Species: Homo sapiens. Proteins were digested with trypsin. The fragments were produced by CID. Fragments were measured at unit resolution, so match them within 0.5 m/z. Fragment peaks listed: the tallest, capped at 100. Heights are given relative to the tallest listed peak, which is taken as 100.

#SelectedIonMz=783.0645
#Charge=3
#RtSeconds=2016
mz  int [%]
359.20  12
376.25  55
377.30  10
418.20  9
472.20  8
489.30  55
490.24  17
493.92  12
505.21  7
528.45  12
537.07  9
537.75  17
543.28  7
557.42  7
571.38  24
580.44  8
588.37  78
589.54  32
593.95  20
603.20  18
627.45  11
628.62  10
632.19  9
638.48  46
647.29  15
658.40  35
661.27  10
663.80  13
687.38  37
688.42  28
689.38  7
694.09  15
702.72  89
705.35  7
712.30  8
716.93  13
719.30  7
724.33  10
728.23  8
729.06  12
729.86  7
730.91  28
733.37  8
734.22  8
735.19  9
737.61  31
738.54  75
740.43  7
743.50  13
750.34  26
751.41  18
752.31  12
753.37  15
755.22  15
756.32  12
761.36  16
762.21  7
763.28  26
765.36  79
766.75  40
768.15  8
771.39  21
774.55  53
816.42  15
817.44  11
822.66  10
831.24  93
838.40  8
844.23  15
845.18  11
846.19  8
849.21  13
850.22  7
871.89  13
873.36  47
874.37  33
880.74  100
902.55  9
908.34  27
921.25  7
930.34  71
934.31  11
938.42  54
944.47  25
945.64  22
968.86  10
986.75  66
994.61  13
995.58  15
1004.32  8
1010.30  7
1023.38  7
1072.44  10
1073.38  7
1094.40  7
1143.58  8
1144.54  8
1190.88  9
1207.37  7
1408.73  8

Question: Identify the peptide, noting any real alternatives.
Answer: [TMT6plex]-SGAC[Carbamidomethyl]EDHSMAQAGEVVLK[TMT6plex]
Conf.: confident
Runners-up: nothing close

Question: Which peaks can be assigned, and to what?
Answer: 359.20: y1-NH3, 376.25: y1, 377.30: y1 iso1, 489.30: y2, 490.24: y2 iso1, 571.38: y3-NH3, 588.37: y3, 589.54: y3 iso1, 603.20: b9++, 687.38: y4, 702.72: b11++, 734.22: b5, 737.61: b12++, 750.34: y12++, 766.75: b13++, 816.42: y5, 831.24: b14++ or b6-H2O, 849.21: b6, 850.22: b6 iso1, 873.36: y6, 874.37: y6 iso1, 880.74: b15++, 930.34: b16++, 944.47: y7, 986.75: b17++, 1143.58: y9

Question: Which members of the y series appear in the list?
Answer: y1, y2, y3, y4, y5, y6, y7, y9 and y12.

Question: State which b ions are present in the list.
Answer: b5, b6, b9, b11, b12, b13, b15, b16 and b17.

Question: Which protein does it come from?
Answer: Copper-transporting ATPase 1 (ATP7A, Q04656), residues 157 to 174.